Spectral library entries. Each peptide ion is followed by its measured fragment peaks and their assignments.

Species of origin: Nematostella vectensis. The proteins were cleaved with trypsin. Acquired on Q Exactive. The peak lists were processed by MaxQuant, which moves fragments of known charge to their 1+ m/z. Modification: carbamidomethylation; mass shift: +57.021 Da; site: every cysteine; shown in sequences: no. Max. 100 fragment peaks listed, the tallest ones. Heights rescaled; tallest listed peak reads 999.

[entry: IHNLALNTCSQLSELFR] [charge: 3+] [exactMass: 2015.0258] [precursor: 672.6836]
         m/e          int   annotation
--------------------------------------
     141.066           53
     147.113          104
     157.134           74 internal-LA-CO
     159.077           82
     159.092           84
     166.061           59
     171.076           49
     173.129          151 internal-LS-CO
     175.119          216         y(1)
     176.107           50
     183.149           47
     185.129           60  internal-LA
     197.128           45
     198.087           45 internal-NT-H2O
     199.072           55 internal-SE-H2O
     201.124           97  internal-LS
     215.139           65 internal-EL-CO
     216.098          121  internal-NT
     217.080           55  internal-SE
     221.129           46
     228.134          107  internal-NL
     231.113           69
     234.124           58
     234.145          154
     240.134           57
     243.133           52  internal-EL
     249.159          101
     251.150          212         b(2)
     270.108          105
     277.155           82
     288.203          110
     299.172           78 internal-NLA
     305.161           47     y(2)-NH3
     312.154           59
     322.188          101         y(2)
     330.184           54
     345.176          145
     363.187          127
     365.193          145         b(3)
     432.204           46
     435.272          185         y(3)
     436.226           52
     438.757           67
     444.284           49
     451.182           54
     459.295          153
     476.273          199
     478.280          114         b(4)
     534.295           66
     550.320           73
     563.296           48
     564.316          195         y(4)
     589.358          179
     603.310           53
     614.347           60
     651.346          999         y(5)
     662.400          269         b(6)
     710.330           51
     752.419          412
     764.430          605         y(6)
     773.434           80
     776.444          187         b(7)
     785.491          180
     805.419           60
     821.399          133
     851.482          134
     859.475          131     b(8)-H2O
     859.484           47
     863.395           63
     876.459           53
     877.484          108
     877.494          153         b(8)
     885.475           58
     886.517           49
     892.488          285         y(7)
     945.506           44
     952.530          146
     962.495           86     y(8)-NH3
     967.448          101
     973.573           69
     979.521          583         y(8)
     990.526           49
    1019.504           50     b(9)-H2O
    1074.619           65
    1096.624          344
    1139.551          195         y(9)
    1148.567           46
    1196.657          160
    1240.598           68        y(10)
    1250.580           93
    1325.701           54
    1349.649           66
    1417.666           92
    1420.798          172
    1444.768           45
    1453.791           44
    1455.822           53
    1749.924           88
    2088.058           49
    2394.237           95
Probability: 99%

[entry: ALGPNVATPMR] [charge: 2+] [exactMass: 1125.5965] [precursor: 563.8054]
         m/e          int   annotation
--------------------------------------
      84.045           74
      84.081          106
      86.097          576      imm L/I
      87.056          207        imm N
      88.040           20
     101.071          156
     102.055           21
     104.053           24        imm M
     110.072           65
     112.088           15    imm R-NH3
     115.087           67
     120.081          109
     127.087          136 internal-GP-CO
     129.102          147
     133.043           47
     136.076          118
     142.123           18
     143.081           19
     143.118           49
     147.113           56
     155.081           95  internal-GP
     157.134          484         a(2)
     158.092           23     y(1)-NH3
     159.079           15
     159.091           83
     170.060           56
     173.129           14
     175.119          224         y(1)
     177.102           45
     181.097           27
     185.093           14
     185.128          173         b(2)
     186.124           24 internal-NV-CO
     187.144          997
     197.128           26
     199.180           23
     205.097           21
     212.103          199  internal-PN
     214.120           15  internal-NV
     214.155           68         a(3)
     215.138          161
     224.139           27     b(3)-H2O
     225.098           16
     241.131           17
     242.150           97         b(3)
     251.102           80
     251.149           17
     266.149           17
     269.125          136 internal-GPN
     279.096           18
     294.179           20
     298.119           19
     311.170           63 internal-PNV
     323.172           15
     330.164           86
     337.187           23
     337.222           15
     340.198          167
     351.166           45
     368.194          110 internal-GPNV
     382.207           17 internal-LGPN
     386.188           45     y(3)-NH3
     394.210           26
     403.213          305         y(3)
     408.224           92
     422.202           63
     434.233           19 y(8)-H2O(2+)
     434.727           19
     436.218           66     b(5)-NH3
     439.230           50
     460.244           26
     462.739           62 y(9)-H2O(2+)
     463.236           81 y(9)-NH3(2+)
     504.257          540         y(4)
     507.290           32
     531.284           60
     535.292           18     b(6)-NH3
     554.286           49
     555.318           50
     557.285           63     y(5)-H2O
     575.297          999         y(5)
     579.889           15
     616.296           17
     633.312          154
     660.329           55
     674.367          326         y(6)
     700.636           14
     771.396           16
     773.409           72
     788.409          280         y(7)
     796.374          160
     811.398           23
     885.464          414         y(8)
     886.486           76
     889.060           17
     911.404          558
     922.428           16
     942.479          429         y(9)
     942.487          102
    1065.552           93
Probability: 99%